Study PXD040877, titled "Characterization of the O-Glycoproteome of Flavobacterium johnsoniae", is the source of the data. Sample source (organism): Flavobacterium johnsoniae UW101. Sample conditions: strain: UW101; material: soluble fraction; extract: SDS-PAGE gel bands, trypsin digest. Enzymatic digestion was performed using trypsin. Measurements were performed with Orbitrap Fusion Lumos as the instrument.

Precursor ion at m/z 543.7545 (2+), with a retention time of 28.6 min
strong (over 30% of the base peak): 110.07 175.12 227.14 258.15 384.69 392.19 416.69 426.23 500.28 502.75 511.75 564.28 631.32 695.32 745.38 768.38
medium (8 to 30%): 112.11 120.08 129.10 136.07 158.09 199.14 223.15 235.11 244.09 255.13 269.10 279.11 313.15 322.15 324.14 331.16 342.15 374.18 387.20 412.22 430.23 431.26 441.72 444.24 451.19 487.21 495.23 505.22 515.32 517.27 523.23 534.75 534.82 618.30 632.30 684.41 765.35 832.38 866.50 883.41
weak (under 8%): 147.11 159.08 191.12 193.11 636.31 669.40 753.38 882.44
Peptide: [+26.0157]-IDHMLEM[+15.9949]R (likely)
Precursor neutral mass: 1085.494 Da
Assignments:
| m/z | ion |
|---|---|
| 175.12 | y1 +R |
| 322.15 | y2 +M[+15.9949] |
| 451.19 | y3 +E |
| 564.28 | y4 +L |
| 695.32 | y5 +M |
| 832.38 | y6 +H |
| 416.69 | y6 2+ |
| 255.13 | b2 +[+26.0157]-ID |
| 392.19 | b3 +H |
| 523.23 | b4 +M |
| 636.31 | b5 +L |
| 765.35 | b6 +E |
| 158.09 | y1-NH3 |
| 258.15 | y2-CH4SO |
| 387.20 | y3-CH4SO |
| 500.28 | y4-CH4SO |
| 631.32 | y5-CH4SO |
| 768.38 | y6-CH4SO |
| 384.69 | y6-CH4SO 2+ |
| 883.41 | y7-CH4SO |
| 374.18 | b3-H2O |
| 505.22 | b4-H2O |
| 618.30 | b5-H2O |
| 112.11 | a1 |
| 227.14 | a2 |
| 495.23 | a4 |
| 511.75 | p-CH4SO 2+ |
| 534.75 | p-H2O 2+ |
| 110.07 | Imm-H |